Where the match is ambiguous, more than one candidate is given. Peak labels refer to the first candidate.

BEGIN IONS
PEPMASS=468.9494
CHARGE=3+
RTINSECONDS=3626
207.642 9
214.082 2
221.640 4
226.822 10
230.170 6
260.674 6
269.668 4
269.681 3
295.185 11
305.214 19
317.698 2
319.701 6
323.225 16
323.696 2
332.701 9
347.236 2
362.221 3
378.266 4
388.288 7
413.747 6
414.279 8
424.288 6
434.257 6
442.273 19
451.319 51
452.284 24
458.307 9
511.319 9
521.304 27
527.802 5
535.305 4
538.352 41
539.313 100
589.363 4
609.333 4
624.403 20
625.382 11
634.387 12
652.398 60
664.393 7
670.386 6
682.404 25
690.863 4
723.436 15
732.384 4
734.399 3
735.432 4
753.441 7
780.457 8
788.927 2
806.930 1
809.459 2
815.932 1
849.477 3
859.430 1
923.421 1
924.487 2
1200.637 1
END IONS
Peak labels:
- 451.319: y1 +K(tmtpro)
- 538.352: y2 +S
- 269.681: y2^2+
- 625.382: y3 +S
- 682.404: y4 +G
- 753.441: y5 +A
- 452.284: b1 +(tmtpro)-F
- 539.313: b2 +S
- 652.398: b3 +I
- 723.436: b4 +A
- 780.457: b5 +G
- 260.674: y2-H2O^2+
- 664.393: y4-H2O
- 332.701: y4-H2O^2+
- 735.432: y5-H2O
- 521.304: b2-H2O
- 634.387: b3-H2O
- 849.477: b6-H2O
- 424.288: a1
- 511.319: a2
- 624.403: a3
- 305.214: intact tag
Best hit: (tmtpro)-FSIAGSSK(tmtpro)
Reliability: 99%
Other contenders: none
Modifications: a TMTpro tag on the N-terminus and a TMTpro tag on K8 | Precursor error: -0.4 ppm | Share of listed intensity explained: 72% | Bond coverage: 7 of 7 | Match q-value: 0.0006 | Order taken from the database: none

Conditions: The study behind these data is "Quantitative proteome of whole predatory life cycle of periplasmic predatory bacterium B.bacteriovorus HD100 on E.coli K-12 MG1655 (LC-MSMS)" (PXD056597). Sample from Bdellovibrio bacteriovorus HD100. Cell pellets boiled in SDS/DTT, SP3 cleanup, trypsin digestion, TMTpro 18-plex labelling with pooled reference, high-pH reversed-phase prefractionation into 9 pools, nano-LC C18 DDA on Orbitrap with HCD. Experimental condition: strain: HD100 and K-12 MG1655; material: cell pellet; genotype: wild type; medium: Ca/HEPES buffer. Digest: trypsin. Mass spectrometer: Orbitrap Fusion Lumos.